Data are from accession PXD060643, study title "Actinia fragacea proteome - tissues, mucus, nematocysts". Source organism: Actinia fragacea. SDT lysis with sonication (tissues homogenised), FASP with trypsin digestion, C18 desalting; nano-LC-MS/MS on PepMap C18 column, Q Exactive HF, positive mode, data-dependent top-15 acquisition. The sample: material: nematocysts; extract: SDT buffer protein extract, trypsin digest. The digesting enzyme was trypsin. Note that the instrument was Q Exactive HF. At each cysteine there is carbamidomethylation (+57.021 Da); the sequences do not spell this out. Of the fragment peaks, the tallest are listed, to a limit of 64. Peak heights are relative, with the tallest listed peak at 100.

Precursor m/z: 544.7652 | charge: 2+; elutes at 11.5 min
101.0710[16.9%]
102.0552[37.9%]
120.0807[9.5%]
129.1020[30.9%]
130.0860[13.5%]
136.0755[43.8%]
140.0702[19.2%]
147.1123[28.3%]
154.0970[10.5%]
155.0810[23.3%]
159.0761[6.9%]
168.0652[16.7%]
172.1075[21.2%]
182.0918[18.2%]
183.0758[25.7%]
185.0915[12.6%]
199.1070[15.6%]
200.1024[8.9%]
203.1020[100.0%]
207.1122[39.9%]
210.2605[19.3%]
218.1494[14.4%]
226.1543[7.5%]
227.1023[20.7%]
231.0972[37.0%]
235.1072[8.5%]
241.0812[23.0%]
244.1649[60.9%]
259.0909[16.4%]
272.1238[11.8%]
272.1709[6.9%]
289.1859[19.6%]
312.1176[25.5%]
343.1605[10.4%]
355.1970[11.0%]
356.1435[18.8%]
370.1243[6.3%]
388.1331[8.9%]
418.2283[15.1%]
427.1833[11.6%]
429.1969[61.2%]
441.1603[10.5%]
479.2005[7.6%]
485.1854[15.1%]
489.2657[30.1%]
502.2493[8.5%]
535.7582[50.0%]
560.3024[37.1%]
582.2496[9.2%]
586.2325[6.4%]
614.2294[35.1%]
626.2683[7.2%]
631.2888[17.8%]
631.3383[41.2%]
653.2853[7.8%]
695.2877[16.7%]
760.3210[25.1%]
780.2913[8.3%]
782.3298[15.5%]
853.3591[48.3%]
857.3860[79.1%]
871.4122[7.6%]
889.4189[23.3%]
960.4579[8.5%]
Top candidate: QAEEAAAEAAK (very high, 99%)
Modified residues: none
Chemical formula: C44H73N13O19
Intensity explained: 41%
Bond coverage: 9 of 10
Source protein: Flagellar radial spoke protein 2-like (LOC116303235, A0A6P8INH3)
Protein positions: 148-158
Residues whose order the peaks leave open: none
Annotated peaks:
101.0710[16.9%] <a1>
102.0552[37.9%] <imm(E)>
120.0807[9.5%] <unknown>
129.1020[30.9%] <y1-H2O>
130.0860[13.5%] <y1-NH3>
136.0755[43.8%] <unknown>
140.0702[19.2%] <unknown>
147.1123[28.3%] <y1>
154.0970[10.5%] <unknown>
155.0810[23.3%] <unknown>
159.0761[6.9%] <unknown>
168.0652[16.7%] <unknown>
172.1075[21.2%] <a2>
182.0918[18.2%] <b2-H2O>
183.0758[25.7%] <b2-NH3>
185.0915[12.6%] <unknown>
199.1070[15.6%] <unknown>
200.1024[8.9%] <b2>
203.1020[100.0%] <unknown>
207.1122[39.9%] <unknown>
210.2605[19.3%] <unknown>
218.1494[14.4%] <y2>
226.1543[7.5%] <unknown>
227.1023[20.7%] <unknown>
231.0972[37.0%] <unknown>
235.1072[8.5%] <unknown>
241.0812[23.0%] <unknown>
244.1649[60.9%] <unknown>
259.0909[16.4%] <unknown>
272.1238[11.8%] <internal EAA>
272.1709[6.9%] <unknown>
289.1859[19.6%] <y3>
312.1176[25.5%] <b3-NH3>
343.1605[10.4%] <internal EAAA>
355.1970[11.0%] <unknown>
356.1435[18.8%] <unknown>
370.1243[6.3%] <unknown>
388.1331[8.9%] <unknown>
418.2283[15.1%] <y4>
427.1833[11.6%] <unknown>
429.1969[61.2%] <unknown>
441.1603[10.5%] <b4-NH3>
479.2005[7.6%] <unknown>
485.1854[15.1%] <unknown>
489.2657[30.1%] <y5>
502.2493[8.5%] <unknown>
535.7582[50.0%] <parent-H2O 2+>
560.3024[37.1%] <y6>
582.2496[9.2%] <b6-H2O>
586.2325[6.4%] <unknown>
614.2294[35.1%] <unknown>
626.2683[7.2%] <unknown>
631.2888[17.8%] <unknown>
631.3383[41.2%] <y7>
653.2853[7.8%] <b7-H2O>
695.2877[16.7%] <unknown>
760.3210[25.1%] <unknown>
780.2913[8.3%] <unknown>
782.3298[15.5%] <b8-H2O>
853.3591[48.3%] <b9-H2O>
857.3860[79.1%] <unknown>
871.4122[7.6%] <y9-H2O>
889.4189[23.3%] <y9>
960.4579[8.5%] <y10>